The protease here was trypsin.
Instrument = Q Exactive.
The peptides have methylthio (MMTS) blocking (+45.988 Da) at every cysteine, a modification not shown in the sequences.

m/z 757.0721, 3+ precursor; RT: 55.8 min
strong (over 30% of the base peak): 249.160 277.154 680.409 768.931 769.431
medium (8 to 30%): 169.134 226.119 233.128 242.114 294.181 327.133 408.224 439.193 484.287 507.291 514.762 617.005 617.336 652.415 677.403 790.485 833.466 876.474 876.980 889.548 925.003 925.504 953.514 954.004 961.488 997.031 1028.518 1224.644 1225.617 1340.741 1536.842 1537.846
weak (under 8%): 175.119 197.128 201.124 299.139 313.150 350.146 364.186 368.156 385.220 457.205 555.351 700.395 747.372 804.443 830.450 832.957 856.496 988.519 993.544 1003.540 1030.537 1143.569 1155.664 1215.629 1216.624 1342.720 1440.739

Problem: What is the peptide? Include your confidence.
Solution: YLSGPSGAPVGEHQVLGLVNFK
Confidence: almost certain

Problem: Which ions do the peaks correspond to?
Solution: y2 (294.18), y3 (408.22), y4 (507.29), y6 (677.40), y7 (790.49), y8 (889.55), y12 (1340.74), y14 (1536.84), y14^2 (768.93), y15^2 (804.44), y16^2 (832.96), y17^2 (876.47), y18^2 (925.00), y19^2 (953.51), y20^2 (997.03), b2 (277.15), b3 (364.19), b20^2 (988.52), a2 (249.16), internal PV-28 (169.13), internal PV (197.13), internal LS (201.12), internal GAP (226.12), internal SGP (242.11), internal PSGA (313.15), y14^2 M+1 (769.43), y16^2 M+1 (833.47), y17^2 M+1 (876.98), y18^2 M+1 (925.50), y14 M+1 (1537.85)

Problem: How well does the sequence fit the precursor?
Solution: Calculation gives m/z 757.0707, hence an error of +1.9 ppm.

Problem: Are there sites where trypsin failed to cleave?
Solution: Zero missed sites.